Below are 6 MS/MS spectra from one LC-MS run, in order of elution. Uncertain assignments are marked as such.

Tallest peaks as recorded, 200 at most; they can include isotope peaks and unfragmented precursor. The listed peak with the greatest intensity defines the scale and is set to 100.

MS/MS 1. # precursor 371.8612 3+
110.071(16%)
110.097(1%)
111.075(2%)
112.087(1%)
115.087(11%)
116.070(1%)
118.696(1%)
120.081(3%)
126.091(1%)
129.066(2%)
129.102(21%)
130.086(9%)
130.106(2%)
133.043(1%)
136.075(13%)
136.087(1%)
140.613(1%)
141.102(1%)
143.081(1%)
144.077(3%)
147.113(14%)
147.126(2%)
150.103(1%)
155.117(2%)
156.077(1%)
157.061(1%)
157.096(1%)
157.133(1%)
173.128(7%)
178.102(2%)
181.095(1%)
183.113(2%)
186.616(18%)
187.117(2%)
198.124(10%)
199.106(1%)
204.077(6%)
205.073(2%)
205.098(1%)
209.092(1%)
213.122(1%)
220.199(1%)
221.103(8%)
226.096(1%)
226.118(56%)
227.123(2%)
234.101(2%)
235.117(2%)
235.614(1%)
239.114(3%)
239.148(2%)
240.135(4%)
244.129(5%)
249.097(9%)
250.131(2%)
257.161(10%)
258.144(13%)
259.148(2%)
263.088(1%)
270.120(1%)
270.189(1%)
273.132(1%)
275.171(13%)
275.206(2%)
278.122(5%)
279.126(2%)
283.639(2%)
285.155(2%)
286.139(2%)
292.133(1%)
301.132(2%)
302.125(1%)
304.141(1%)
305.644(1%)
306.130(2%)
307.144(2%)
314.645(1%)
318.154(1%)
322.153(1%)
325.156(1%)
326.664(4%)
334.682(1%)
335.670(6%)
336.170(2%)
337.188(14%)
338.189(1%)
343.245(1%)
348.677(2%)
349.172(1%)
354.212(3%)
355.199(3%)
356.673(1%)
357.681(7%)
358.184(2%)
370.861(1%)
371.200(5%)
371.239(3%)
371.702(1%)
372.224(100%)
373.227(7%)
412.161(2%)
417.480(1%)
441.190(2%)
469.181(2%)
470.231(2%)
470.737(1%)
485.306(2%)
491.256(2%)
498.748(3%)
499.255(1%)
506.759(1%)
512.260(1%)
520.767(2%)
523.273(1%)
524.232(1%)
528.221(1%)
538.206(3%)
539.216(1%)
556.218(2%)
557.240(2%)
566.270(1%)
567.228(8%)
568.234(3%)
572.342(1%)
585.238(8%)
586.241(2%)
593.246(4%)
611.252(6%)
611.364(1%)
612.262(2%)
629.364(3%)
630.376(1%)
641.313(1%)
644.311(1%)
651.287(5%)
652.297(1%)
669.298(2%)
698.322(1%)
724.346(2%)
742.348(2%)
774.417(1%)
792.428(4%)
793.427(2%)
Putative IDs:
- TT[Dehydrated]HYGSLPQK (60%)
- T[Dehydrated]THYGSLPQK (25%)
What each peak is (best match): 129.10 = y1-H2O; 186.62 = y3^2+; 110.07 = imm. H; 147.11 = y1; 258.14 = y2-NH3; 136.08 = imm. Y; 275.17 = y2; 257.16 = y2-H2O; 130.09 = y1-NH3; 611.25 = b6-H2O; 792.43 = y7; 354.21 = y3-H2O; 629.36 = y6; 355.20 = y3-NH3; 187.12 = y3^2+ 13C; 793.43 = y7 13C; 724.35 = b7-H2O; 485.31 = y4; 441.19 = int(T[Dehydrated]HYG); 259.15 = y2-NH3 13C; 306.13 = b6-H2O^2+; 130.11 = y1-H2O 13C; 742.35 = b7; 111.08 = imm. H 13C; 178.10 = y3-NH3^2+; 234.10 = b4-H2O^2+; 506.76 = y9^2+; 774.42 = y7-H2O; 524.23 = b5-H2O; 322.15 = b3; 157.10 = a2; 304.14 = b3-H2O; 572.34 = y5

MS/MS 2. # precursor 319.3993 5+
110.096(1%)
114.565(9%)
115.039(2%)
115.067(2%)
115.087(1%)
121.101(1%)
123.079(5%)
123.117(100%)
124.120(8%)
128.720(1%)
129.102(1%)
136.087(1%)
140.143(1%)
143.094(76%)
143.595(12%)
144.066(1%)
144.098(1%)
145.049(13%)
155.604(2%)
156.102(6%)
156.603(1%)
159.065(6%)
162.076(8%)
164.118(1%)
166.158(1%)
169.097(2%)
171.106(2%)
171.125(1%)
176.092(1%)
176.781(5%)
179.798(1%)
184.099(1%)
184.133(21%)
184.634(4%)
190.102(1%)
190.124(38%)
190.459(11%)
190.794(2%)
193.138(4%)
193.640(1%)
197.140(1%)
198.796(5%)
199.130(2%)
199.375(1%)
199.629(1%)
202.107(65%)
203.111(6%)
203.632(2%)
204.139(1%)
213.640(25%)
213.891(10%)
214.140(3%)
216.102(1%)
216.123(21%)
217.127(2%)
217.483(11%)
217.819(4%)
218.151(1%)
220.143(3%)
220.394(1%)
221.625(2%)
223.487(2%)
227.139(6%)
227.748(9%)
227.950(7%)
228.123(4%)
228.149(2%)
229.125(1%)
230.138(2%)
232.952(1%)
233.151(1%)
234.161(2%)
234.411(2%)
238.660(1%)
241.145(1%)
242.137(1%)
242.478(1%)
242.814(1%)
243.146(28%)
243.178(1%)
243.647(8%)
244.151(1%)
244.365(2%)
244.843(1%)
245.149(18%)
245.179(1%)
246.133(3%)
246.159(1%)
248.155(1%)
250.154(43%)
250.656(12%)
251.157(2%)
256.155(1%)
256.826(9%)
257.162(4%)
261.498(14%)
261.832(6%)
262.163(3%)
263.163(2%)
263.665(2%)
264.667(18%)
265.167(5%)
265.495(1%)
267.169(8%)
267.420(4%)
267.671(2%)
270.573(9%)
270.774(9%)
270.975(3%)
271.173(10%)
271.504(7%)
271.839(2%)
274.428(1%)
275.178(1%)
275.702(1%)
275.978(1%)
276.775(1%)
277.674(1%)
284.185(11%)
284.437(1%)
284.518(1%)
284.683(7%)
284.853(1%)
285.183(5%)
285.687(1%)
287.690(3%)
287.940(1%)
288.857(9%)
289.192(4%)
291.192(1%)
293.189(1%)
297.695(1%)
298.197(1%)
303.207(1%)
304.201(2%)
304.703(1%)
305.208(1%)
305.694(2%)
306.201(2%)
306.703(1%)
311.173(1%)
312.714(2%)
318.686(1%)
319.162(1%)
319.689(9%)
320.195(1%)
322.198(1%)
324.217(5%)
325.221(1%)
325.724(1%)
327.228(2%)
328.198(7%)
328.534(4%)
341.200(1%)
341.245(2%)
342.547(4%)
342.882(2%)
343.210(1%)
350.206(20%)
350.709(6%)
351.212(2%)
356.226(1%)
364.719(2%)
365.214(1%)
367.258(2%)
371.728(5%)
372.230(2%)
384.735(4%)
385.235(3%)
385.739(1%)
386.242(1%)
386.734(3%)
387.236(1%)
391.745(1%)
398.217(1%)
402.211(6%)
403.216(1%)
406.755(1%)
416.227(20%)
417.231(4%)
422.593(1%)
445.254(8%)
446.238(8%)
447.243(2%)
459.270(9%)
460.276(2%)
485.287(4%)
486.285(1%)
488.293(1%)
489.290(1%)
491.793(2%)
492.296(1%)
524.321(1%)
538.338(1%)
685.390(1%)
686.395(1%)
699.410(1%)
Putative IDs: none found

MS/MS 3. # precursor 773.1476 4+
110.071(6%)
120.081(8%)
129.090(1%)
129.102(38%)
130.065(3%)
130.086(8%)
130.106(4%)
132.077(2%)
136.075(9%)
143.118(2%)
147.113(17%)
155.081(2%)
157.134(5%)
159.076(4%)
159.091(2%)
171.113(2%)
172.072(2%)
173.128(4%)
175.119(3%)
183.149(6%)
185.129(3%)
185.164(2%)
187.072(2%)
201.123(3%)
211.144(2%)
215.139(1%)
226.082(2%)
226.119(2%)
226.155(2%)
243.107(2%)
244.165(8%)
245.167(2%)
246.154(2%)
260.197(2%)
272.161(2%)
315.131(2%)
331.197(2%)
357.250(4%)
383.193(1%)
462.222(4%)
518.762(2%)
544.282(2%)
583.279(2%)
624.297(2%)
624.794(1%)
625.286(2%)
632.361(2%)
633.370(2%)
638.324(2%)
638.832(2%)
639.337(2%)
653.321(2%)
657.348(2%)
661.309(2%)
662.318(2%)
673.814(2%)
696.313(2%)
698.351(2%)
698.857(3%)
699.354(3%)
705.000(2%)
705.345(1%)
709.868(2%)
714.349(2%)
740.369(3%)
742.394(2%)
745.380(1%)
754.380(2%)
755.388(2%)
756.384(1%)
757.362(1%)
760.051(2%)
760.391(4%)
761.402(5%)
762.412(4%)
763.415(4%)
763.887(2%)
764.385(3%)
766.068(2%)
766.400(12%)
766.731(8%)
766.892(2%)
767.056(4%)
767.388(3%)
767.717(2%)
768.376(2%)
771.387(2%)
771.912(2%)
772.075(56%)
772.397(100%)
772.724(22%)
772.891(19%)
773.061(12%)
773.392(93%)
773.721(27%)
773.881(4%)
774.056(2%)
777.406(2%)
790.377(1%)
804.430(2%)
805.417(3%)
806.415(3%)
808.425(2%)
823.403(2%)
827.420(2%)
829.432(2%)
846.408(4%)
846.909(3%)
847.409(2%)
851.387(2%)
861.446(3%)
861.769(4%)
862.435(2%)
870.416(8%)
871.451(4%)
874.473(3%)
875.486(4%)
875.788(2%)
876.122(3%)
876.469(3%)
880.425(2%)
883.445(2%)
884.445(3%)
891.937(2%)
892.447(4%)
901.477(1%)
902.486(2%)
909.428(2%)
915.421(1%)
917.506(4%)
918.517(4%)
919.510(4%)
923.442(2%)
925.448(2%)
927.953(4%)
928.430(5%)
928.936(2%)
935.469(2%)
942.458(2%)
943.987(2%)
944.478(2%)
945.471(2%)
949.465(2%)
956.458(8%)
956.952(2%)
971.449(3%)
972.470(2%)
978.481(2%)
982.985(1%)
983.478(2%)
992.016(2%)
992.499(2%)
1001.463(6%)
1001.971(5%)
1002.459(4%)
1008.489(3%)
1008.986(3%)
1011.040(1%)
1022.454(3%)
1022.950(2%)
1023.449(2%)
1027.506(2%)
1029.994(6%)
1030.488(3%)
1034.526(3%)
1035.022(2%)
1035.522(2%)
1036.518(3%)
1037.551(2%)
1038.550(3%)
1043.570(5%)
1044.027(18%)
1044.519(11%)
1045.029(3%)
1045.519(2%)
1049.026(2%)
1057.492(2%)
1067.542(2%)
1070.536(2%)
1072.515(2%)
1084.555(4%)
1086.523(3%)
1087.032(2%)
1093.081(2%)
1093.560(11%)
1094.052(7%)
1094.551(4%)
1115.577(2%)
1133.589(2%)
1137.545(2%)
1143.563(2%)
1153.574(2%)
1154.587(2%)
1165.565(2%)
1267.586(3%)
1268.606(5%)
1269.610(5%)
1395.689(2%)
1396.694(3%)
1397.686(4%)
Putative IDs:
- ALSDHHVYLEGTLLKPNMVTPGHAC[Trioxidation]PIK (35%)
What each peak is: 129.10 = y1-H2O; 147.11 = y1; 766.40 = b14-H2O^2+; 136.08 = imm. Y; 870.42 = y8; 244.17 = a3; 130.09 = y1-NH3; 110.07 = imm. H; 157.13 = a2; 130.11 = y1-H2O 13C; 357.25 = y3; 462.22 = b8^2+; 971.45 = y9; 861.45 = b24^3+; 1036.52 = b9; 185.13 = b2; 662.32 = b12^2+; 583.28 = b10^2+; 923.44 = b8; 653.32 = b12-H2O^2+; 1165.57 = b10; 245.17 = a3 13C; 661.31 = b6; 777.41 = y21^3+; 272.16 = b3; 518.76 = b9^2+; 260.20 = y2; 827.42 = y15^2+; 709.87 = b13-H2O^2+; 1070.54 = y10; 755.39 = y27^4+

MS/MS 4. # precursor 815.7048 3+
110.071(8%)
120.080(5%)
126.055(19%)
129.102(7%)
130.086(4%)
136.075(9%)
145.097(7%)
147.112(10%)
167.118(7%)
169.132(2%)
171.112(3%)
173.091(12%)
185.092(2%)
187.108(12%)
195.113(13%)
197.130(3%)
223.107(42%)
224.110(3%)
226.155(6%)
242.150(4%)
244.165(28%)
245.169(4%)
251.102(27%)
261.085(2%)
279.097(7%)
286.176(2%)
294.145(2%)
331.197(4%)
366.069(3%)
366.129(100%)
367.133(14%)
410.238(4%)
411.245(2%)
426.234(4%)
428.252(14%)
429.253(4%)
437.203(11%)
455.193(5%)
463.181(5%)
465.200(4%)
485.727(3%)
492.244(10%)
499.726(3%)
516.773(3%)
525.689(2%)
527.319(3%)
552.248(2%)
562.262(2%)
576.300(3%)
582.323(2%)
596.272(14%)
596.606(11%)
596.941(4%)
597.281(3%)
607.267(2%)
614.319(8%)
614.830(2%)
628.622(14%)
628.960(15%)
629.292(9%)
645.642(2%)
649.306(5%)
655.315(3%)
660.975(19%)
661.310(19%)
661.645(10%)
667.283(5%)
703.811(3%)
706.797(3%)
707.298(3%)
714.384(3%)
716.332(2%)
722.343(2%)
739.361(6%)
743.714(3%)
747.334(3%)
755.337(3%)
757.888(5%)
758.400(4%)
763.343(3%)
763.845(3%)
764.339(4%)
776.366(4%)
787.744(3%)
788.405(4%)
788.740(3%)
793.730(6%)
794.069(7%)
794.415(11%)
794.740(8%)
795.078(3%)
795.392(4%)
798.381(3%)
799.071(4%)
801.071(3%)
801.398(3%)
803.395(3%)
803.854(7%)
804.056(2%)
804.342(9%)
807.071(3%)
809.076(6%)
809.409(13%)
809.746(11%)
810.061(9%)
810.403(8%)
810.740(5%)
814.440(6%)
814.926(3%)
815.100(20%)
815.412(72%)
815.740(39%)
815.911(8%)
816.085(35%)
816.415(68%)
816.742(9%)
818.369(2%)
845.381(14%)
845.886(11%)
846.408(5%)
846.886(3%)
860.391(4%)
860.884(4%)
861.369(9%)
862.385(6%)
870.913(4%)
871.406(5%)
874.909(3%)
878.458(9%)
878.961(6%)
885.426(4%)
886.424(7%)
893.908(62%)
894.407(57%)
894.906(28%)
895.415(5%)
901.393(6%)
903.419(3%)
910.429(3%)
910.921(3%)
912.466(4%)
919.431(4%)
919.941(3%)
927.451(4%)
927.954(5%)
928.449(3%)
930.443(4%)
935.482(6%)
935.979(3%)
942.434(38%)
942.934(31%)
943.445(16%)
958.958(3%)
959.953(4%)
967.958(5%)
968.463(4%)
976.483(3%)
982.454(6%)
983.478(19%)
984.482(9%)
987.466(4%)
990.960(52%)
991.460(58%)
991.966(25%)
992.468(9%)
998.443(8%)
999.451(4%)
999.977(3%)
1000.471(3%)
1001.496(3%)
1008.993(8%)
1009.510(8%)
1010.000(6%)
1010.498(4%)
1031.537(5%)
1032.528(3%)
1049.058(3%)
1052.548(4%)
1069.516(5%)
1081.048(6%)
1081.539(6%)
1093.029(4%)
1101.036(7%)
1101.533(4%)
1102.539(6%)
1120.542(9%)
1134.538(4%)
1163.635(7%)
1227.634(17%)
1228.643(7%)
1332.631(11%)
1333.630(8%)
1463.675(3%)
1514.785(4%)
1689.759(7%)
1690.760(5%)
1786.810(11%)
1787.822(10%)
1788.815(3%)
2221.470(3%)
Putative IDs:
- SYDVPPPPMEPDHPFYS[Formyl]NISK (45%)
- SYDVPPPPMEPDHPFYSNIS[Formyl]K (40%)
What each peak is (best match): 366.13 = b3; 893.91 = y15^2+; 991.46 = y17^2+ 13C; 894.41 = y15^2+ 13C; 990.96 = y17^2+; 223.11 = a2; 942.43 = y16^2+; 942.93 = y16^2+ 13C; 894.91 = y15^2+ 13C2; 251.10 = b2; 991.97 = y17^2+ 13C2; 983.48 = y8; 367.13 = b3 13C; 845.38 = y14^2+; 195.11 = int(PP); 437.20 = a4; 845.89 = y14^2+ 13C; 1786.81 = y15; 1332.63 = y11; 1787.82 = y15 13C; 492.24 = y8^2+; 147.11 = y1; 136.08 = imm. Y; 1120.54 = y9; 984.48 = y8 13C; 992.47 = y17^2+ 13C3; 110.07 = imm. H; 1333.63 = y11 13C; 167.12 = int(PP-CO); 279.10 = int(YD); 886.42 = y7; 1689.76 = y14; 129.10 = y1-H2O; 1102.54 = y9-H2O; 739.36 = y6; 982.45 = y17-NH3^2+; 895.42 = y15^2+ 13C3; 120.08 = imm. F; 1690.76 = y14 13C; 455.19 = int(PPME); 130.09 = y1-NH3; 465.20 = b4; 576.30 = y5; 224.11 = a2 13C; 1788.82 = y15 13C2; 197.13 = int(VP); 169.13 = int(VP-CO); 552.25 = int(PPPME)

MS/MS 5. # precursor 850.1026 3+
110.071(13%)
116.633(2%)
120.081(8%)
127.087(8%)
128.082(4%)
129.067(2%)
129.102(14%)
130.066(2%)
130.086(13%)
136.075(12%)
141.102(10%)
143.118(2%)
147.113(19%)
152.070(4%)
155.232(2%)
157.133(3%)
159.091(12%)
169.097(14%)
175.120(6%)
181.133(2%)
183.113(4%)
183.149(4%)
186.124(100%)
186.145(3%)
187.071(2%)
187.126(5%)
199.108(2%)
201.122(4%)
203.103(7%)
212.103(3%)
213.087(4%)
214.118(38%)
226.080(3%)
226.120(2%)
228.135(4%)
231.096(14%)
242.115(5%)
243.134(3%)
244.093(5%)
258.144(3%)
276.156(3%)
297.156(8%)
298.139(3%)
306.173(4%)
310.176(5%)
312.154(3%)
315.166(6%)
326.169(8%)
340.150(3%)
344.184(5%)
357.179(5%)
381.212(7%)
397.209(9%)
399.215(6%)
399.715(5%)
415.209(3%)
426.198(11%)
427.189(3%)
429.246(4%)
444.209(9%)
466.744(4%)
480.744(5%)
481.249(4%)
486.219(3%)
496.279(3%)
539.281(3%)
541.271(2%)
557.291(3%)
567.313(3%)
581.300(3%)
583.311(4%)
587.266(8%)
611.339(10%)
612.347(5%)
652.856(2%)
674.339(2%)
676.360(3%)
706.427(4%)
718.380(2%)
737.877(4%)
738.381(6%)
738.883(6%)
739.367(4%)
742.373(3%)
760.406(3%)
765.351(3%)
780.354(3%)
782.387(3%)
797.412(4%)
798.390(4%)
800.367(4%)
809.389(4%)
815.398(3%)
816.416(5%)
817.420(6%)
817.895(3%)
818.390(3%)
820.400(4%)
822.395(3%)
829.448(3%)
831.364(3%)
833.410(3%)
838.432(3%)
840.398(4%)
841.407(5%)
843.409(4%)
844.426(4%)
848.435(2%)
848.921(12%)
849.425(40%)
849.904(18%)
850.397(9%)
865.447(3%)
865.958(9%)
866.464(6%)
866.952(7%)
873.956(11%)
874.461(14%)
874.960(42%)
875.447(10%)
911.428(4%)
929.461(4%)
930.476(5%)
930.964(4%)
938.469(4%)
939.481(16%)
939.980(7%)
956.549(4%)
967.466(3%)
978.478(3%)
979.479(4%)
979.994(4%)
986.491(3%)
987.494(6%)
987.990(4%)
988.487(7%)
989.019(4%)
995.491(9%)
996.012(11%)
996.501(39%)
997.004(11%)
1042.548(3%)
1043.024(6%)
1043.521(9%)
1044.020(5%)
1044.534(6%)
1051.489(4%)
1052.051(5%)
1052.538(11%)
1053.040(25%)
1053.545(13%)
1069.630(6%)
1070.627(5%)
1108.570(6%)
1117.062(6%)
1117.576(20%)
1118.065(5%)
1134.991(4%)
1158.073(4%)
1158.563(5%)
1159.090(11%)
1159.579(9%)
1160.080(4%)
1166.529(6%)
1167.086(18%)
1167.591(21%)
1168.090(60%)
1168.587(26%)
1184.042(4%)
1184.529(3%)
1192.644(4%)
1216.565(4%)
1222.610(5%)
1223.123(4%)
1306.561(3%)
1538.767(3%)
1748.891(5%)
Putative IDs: no peptide assigned

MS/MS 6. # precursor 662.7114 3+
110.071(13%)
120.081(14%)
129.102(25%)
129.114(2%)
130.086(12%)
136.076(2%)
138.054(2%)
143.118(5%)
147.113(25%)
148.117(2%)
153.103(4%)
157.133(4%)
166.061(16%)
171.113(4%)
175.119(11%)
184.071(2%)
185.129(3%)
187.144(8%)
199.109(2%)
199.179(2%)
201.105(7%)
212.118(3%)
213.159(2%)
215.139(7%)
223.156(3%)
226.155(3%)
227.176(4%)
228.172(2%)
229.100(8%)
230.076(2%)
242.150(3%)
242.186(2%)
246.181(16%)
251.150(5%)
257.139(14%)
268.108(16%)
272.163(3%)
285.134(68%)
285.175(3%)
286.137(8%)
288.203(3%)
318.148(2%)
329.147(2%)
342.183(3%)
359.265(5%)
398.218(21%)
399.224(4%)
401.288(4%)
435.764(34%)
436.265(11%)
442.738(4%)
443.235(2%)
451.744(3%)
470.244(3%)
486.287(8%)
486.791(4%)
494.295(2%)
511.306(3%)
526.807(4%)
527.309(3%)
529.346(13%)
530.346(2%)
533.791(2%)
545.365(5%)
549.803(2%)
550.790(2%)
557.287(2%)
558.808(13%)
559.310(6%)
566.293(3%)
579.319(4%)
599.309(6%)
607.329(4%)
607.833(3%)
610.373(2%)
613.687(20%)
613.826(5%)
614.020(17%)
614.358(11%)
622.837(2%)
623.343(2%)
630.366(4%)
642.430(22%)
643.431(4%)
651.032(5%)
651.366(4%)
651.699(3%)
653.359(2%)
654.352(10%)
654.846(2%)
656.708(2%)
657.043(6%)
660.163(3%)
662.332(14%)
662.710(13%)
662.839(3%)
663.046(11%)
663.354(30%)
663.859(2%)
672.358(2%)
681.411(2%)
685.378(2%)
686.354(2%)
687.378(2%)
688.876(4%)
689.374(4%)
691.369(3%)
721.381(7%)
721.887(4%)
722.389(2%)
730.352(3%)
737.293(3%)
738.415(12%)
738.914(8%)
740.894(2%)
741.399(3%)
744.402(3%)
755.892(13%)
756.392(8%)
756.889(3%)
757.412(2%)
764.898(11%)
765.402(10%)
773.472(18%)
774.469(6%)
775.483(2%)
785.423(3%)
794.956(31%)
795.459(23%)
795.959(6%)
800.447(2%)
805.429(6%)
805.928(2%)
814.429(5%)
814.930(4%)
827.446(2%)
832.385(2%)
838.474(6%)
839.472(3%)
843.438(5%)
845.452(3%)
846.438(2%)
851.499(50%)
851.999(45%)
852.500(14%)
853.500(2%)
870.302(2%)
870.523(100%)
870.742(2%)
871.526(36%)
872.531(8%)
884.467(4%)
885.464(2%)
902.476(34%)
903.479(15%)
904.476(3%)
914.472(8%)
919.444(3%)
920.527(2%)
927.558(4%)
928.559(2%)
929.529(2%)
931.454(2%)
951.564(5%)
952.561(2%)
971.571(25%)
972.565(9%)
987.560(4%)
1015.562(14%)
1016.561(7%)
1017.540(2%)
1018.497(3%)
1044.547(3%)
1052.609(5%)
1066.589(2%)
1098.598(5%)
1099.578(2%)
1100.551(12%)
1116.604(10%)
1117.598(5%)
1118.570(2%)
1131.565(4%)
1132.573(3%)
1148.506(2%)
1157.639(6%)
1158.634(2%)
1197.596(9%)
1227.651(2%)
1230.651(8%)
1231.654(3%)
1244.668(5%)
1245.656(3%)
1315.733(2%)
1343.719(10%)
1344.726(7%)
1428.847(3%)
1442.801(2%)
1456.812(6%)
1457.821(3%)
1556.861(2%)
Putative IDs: unassigned

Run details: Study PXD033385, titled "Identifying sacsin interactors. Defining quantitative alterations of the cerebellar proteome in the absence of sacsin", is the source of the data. Species listed for the study: Homo sapiens and Mus musculus. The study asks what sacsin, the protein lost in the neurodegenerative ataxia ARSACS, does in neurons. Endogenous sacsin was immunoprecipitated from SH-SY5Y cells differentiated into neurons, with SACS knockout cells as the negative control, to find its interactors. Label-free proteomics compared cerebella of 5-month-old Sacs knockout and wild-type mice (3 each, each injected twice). Sample conditions: strain: C57BL/6; material: cerebellum; genotype: Sacs knockout; extract: whole tissue lysate (8 M urea); method: Orbitrap Exploris 480. Protease: trypsin. MS2 fragmentation method: HCD.